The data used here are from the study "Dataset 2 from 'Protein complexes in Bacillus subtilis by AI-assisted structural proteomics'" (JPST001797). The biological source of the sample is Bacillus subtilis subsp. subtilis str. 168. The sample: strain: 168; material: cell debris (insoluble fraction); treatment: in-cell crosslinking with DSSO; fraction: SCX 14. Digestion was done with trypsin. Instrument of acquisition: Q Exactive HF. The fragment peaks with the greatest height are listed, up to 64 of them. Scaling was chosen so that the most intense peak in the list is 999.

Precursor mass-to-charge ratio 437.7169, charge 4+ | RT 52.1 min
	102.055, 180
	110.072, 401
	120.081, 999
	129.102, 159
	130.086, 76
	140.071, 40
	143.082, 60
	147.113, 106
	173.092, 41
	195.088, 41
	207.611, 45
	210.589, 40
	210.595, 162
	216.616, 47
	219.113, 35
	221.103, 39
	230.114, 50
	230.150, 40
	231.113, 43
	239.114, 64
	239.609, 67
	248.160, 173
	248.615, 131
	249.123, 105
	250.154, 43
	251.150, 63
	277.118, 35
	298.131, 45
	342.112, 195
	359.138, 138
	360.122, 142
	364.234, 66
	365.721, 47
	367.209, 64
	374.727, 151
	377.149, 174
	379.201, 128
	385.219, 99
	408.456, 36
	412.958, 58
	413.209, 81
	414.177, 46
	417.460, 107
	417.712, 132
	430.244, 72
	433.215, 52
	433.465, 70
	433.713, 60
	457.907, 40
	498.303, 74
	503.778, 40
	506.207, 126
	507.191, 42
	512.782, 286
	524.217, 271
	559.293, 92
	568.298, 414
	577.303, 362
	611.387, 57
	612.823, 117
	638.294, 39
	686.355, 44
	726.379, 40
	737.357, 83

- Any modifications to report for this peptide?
  Yes, oxidation on M3.

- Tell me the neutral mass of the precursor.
  (m/z − 1.00728) × 4 = 1746.838 Da.

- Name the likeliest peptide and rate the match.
  1. QTM(ox)FAEFEHLIHTK: 0.99

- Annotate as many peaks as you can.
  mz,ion
102.055,imm E
110.072,imm H
120.081,imm F
129.102,y1-H2O
130.086,y1-NH3
147.113,y1
219.113,FA internal
221.103,HT-H2O internal
230.114,b2
230.150,y2-H2O
239.114,HT internal
248.160,y2
249.123,EF-CO internal
250.154,y6^3
251.150,HL internal
277.118,EF internal
359.138,b3-H2O
360.122,b3-NH3
364.234,HLI internal
365.721,y6-H2O^2
367.209,y3-H2O
374.727,y6^2
377.149,b3
385.219,y3
414.177,FEH internal
430.244,y7-H2O^2
433.215,p-H2O^4
433.465,p-NH3^4
433.713,p-NH3^4 13C
457.907,y11^3
498.303,y4
503.778,y8-H2O^2
506.207,b4-H2O
507.191,b4-NH3
512.782,y8^2
524.217,b4
568.298,y9-H2O^2
577.303,y9^2
611.387,y5
612.823,y10^2
686.355,y11^2

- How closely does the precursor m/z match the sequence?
  Calculated m/z 437.7173 implies an error of -0.8 ppm.

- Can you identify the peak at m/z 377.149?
  m/z 377.149 = b3; the first 3 residues (QTM), charge 1+.

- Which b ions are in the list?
  b2, b3 and b4.

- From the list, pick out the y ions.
  y1, y2, y3, y4, y5, y6, y8, y9, y10 and y11.